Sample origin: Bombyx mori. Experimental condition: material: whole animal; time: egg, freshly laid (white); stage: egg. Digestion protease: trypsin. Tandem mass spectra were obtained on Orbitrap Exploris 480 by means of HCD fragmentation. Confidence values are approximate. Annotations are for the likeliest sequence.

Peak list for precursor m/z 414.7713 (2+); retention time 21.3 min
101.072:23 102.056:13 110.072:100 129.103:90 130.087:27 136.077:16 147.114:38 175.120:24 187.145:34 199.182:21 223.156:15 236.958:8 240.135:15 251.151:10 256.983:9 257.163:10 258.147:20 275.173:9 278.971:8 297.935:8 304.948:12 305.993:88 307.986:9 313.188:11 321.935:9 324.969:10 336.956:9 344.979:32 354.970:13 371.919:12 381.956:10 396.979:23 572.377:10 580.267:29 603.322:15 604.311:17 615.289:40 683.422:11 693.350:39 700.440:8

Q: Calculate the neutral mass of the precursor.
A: 827.528 Da, the result of (m/z minus 1.00728) times 2.

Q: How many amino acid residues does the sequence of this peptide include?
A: Number of residues: 7.

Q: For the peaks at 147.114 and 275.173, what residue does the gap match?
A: The spacing comes out at 128.059. That corresponds to glutamine (Q), residue mass 128.059.

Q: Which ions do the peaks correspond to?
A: 147.114 y1 +K; 275.173 y2 +Q; 572.377 y5 +ALI; 700.440 y6 +Q; 257.163 b2 +KQ; 129.103 y1-H2O; 130.087 y1-NH3; 258.147 y2-NH3; 240.135 b2-NH3; 101.072 Q immonium

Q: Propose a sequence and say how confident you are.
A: KQALIQK
Match probability: 0.95

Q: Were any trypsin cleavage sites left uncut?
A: The number of missed sites is 1: after K1.

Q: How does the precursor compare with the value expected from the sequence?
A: The m/z calculates to 414.7687, so the error is +6.2 ppm.

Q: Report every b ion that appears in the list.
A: b2.

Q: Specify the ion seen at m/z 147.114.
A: mz=147.114; ion=y1; description=the last residue (K), charge 1+